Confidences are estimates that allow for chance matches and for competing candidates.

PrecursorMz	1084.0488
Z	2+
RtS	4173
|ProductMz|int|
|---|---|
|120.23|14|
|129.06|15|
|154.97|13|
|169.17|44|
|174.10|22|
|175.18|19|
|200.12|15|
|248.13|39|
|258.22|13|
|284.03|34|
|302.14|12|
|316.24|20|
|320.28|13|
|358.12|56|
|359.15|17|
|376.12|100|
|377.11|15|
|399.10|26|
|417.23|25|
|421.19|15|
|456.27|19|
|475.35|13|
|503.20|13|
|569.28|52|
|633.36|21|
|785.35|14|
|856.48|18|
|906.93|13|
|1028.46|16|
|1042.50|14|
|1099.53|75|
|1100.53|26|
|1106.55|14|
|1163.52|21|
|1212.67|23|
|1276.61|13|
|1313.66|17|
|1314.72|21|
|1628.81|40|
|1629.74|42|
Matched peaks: [(421.19, "y3 +VM[+15.9949]R"), (633.36, "y5 +IV"), (1106.55, "y10"), (1163.52, "y11 +G"), (1276.61, "y12 +L"), (248.13, "b2 +GW[+3.9949]"), (376.12, "b3 +Q"), (475.35, "b4 +V"), (503.20, "y4-17"), (358.12, "b3-18"), (120.23, "immonium F"), (377.11, "b3 iso1")]
Call: GW[+3.9949]QVPAFTLGGEATDIVVM[+15.9949]R
Assignment confidence: low
Measured neutral mass: 2166.083 Da

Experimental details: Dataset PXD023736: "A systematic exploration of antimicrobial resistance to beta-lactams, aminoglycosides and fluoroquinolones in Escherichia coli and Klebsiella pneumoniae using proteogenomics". The biological source of the sample is Escherichia coli. The sample: material: cell pellet; medium: Mueller-Hinton II broth; time: overnight culture. Cleavage enzyme: trypsin. Mass spectrometer: Orbitrap Fusion Lumos. Fragmentation method: HCD. Fragments were measured at unit resolution, so match them within 0.5 m/z.